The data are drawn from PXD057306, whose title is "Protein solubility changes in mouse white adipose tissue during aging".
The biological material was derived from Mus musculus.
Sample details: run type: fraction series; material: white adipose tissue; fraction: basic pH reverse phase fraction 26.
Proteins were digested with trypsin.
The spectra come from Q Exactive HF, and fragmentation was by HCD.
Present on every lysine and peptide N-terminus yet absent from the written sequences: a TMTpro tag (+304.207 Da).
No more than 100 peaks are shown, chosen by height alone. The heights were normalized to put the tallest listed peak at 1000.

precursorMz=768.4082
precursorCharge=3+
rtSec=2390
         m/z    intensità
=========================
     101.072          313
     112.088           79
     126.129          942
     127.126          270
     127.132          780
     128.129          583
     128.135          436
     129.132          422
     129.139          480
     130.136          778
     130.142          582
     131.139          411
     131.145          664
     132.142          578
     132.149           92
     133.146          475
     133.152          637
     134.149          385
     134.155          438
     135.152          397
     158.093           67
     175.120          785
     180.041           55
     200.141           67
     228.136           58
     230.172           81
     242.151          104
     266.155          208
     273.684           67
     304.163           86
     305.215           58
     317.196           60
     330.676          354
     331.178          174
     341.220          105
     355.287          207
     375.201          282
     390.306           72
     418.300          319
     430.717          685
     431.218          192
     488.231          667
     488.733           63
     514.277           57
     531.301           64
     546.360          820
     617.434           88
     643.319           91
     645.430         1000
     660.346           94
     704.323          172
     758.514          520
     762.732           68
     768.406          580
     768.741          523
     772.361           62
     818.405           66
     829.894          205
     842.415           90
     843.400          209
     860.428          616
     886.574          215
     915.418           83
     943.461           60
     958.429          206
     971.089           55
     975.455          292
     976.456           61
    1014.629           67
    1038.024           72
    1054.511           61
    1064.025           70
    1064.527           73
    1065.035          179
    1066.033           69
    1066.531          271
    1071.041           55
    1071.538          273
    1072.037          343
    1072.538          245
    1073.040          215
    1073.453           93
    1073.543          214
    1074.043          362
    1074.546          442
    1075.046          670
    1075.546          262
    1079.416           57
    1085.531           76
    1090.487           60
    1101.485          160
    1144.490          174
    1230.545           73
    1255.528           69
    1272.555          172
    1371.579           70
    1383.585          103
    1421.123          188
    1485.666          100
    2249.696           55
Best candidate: IQVLQQQADDAEERAER
ID confidence: 99%
Modifications: only the fixed ones
Formula: C89[13C]7H160N28[15N]2O35
Monoisotopic mass: 2302.1838 Da
Error: +8.2 ppm
Backbone bonds with an ion: 14 of 16
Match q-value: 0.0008
Precursor neutral mass: 2302.203 Da
Annotated peaks: 175.12 = y1+, 304.16 = y2+, 375.20 = y3+, 531.30 = y4+, 266.16 = y4++, 660.35 = y5+, 330.68 = y5++, 860.43 = y7+, 430.72 = y7++, 975.46 = y8+, 488.23 = y8++, 1090.49 = y9+, 829.89 = y14++, 943.46 = y16++, 418.30 = b1+, 546.36 = b2+, 645.43 = b3+, 758.51 = b4+, 886.57 = b5+, 1014.63 = b6+, 158.09 = y1-NH3+, 514.28 = y4-NH3+, 643.32 = y5-NH3+, 772.36 = y6-NH3+, 842.42 = y7-H2O+, 843.40 = y7-NH3+, 958.43 = y8-NH3+, 1073.45 = y9-NH3+, 1144.49 = y10-NH3+, 1272.56 = y11-NH3+, 390.31 = a1+, 617.43 = a3+, 762.73 = prec-NH3+++, 768.41 = prec+++, 200.14 = int. QV-CO, 228.14 = int. QV, 242.15 = int. LQ, 341.22 = int. QVL, 101.07 = imm Q, 112.09 = imm R-NH3, 305.22 = whole tag, 126.13 = tag reporter, 127.13 = tag reporter, 127.13 = tag reporter, 128.13 = tag reporter, 128.14 = tag reporter, 129.13 = tag reporter, 129.14 = tag reporter, 130.14 = tag reporter, 130.14 = tag reporter, 131.14 = tag reporter, 131.15 = tag reporter, 132.14 = tag reporter, 132.15 = tag reporter, 133.15 = tag reporter, 133.15 = tag reporter, 134.15 = tag reporter, 134.16 = tag reporter, 135.15 = tag reporter, 331.18 = y5++ 13C, 431.22 = y7++ 13C, 488.73 = y8++ 13C, 768.74 = prec+++ 13C, 976.46 = y8+ 13C